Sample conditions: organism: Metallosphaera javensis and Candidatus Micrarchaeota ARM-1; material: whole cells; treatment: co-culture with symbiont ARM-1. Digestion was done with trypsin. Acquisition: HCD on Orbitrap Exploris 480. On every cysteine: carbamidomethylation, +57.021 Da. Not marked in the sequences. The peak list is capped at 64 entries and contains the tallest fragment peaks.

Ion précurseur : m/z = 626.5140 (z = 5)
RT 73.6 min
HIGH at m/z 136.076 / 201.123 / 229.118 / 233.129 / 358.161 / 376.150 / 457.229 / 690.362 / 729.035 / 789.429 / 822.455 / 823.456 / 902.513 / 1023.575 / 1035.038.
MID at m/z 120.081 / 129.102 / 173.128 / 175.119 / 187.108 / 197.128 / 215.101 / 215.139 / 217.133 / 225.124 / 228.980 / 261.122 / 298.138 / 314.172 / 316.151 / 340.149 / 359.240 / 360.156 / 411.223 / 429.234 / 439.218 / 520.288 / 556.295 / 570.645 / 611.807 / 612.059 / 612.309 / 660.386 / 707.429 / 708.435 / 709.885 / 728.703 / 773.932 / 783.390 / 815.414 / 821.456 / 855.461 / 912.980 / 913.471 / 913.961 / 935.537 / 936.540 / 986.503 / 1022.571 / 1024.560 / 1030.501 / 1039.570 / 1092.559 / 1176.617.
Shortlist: no peptide assigned